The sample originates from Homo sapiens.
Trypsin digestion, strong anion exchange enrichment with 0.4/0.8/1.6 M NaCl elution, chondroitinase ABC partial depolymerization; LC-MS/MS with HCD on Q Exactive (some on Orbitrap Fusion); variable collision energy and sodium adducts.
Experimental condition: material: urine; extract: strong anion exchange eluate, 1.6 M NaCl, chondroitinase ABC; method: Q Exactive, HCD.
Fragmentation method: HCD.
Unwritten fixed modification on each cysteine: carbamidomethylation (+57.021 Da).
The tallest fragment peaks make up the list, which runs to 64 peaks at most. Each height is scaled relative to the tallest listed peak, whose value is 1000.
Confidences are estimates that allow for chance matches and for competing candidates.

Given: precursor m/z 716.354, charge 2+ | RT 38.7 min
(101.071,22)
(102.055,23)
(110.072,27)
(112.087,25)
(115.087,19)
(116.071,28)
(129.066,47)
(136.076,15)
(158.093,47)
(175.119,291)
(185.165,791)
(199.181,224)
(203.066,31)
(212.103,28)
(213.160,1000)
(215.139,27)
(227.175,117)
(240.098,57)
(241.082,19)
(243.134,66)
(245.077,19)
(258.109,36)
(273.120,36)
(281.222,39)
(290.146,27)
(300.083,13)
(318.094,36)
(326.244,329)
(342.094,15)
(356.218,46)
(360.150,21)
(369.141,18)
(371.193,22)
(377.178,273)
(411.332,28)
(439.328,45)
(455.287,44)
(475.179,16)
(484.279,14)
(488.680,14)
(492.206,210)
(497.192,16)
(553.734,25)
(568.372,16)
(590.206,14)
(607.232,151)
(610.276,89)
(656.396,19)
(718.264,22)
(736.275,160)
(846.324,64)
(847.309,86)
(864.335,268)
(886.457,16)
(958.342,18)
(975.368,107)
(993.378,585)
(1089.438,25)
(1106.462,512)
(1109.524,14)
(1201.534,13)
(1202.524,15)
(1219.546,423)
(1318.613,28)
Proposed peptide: IVIIEQEDDSDR
Conf.: confident, 99%
Modifications: none; Matched intensity: 95%; Backbone bonds with an ion: 11 of 11; Source protein: Semenogelin-1 (SEMG1, P04279); Protein positions: 436-447; Taxon: Homo sapiens; Stretches of unproven order: none
Peak assignments:
(101.071,22) immonium Q
(102.055,23) immonium E
(110.072,27) unassigned
(112.087,25) immonium R-NH3
(115.087,19) unassigned
(116.071,28) unassigned
(129.066,47) unassigned
(136.076,15) unassigned
(158.093,47) y1-NH3
(175.119,291) y1
(185.165,791) a2
(199.181,224) int(II-CO)
(203.066,31) int(DS)
(212.103,28) unassigned
(213.160,1000) b2
(215.139,27) int(IE-CO)
(227.175,117) int(II)
(240.098,57) int(EQ-H2O)
(241.082,19) unassigned
(243.134,66) int(IE)
(245.077,19) int(ED)
(258.109,36) int(EQ)
(273.120,36) y2-NH3
(281.222,39) unassigned
(290.146,27) y2
(300.083,13) int(DDS-H2O)
(318.094,36) int(DDS)
(326.244,329) b3
(342.094,15) unassigned
(356.218,46) int(IIE)
(360.150,21) y3-NH3
(369.141,18) unassigned
(371.193,22) int(IEQ)
(377.178,273) y3
(411.332,28) a4
(439.328,45) b4
(455.287,44) int(VIIE)
(475.179,16) y4-NH3
(484.279,14) int(IIEQ)
(488.680,14) y8-NH3^2
(492.206,210) y4
(497.192,16) y8^2
(553.734,25) y9^2
(568.372,16) b5
(590.206,14) y5-NH3
(607.232,151) y5
(610.276,89) y10^2
(656.396,19) unassigned
(718.264,22) y6-H2O
(736.275,160) y6
(846.324,64) y7-H2O
(847.309,86) y7-NH3
(864.335,268) y7
(886.457,16) unassigned
(958.342,18) unassigned
(975.368,107) y8-H2O
(993.378,585) y8
(1089.438,25) y9-NH3
(1106.462,512) y9
(1109.524,14) unassigned
(1201.534,13) y10-H2O
(1202.524,15) y10-NH3
(1219.546,423) y10
(1318.613,28) y11